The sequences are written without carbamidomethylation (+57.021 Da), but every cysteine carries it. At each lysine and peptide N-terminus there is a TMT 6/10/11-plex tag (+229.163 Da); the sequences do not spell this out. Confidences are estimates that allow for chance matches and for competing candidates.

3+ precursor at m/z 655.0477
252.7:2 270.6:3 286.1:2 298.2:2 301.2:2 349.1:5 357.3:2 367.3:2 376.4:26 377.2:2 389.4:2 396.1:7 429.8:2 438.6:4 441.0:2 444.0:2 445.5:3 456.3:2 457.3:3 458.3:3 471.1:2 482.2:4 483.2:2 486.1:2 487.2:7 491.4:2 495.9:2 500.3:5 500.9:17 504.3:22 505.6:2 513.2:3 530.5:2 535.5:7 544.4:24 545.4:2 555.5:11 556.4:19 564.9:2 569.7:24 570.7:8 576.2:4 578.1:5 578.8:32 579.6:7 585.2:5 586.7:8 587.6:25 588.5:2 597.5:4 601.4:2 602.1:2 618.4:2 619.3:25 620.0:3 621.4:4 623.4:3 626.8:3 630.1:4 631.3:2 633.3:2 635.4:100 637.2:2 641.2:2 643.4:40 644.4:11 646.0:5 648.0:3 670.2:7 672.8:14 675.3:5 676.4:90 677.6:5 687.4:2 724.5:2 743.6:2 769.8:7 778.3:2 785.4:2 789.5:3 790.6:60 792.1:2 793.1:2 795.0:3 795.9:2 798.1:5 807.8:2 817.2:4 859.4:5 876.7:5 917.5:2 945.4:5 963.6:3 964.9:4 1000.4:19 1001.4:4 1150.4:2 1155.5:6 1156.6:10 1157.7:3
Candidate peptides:
#1 TQAIFPISSLGDQK | secure, 99%
Molecular formula: C83[13C]8H149N19[15N]2O26; Calculated mass: 1962.1192 Da; Protein match: Protein 4.2 (Epb42, P49222); Residues: 75-88; Species: Mus musculus; Precursor neutral mass: 1962.121 Da; Residues the ladder does not order: T1-I4, P6-I7
Fragment ions: {"376.4": "y1", "504.3": "y2", "619.3": "y3", "676.4": "y4", "789.5": "y5", "643.4": "b4", "790.6": "b5", "500.9": "b7++", "544.4": "b8++", "672.8": "b11++", "601.4": "y3-H2O", "635.4": "b10-H2O++", "587.6": "y9++ or b9++", "1156.6": "b9-H2O or y9-NH3", "377.2": "y1 13C", "677.6": "y4 13C"}

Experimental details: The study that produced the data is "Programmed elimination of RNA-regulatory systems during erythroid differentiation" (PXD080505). Species listed for the study: Homo sapiens and Mus musculus. Recorded for this sample: material: sorted blood reticulocytes; method: TMT multiplexed, SPS-MS3 with FAIMS; fraction: BPRP fraction 03. Digested with trypsin. Precursor fragmentation: CID. Expect fragment mass errors of up to 0.5 m/z.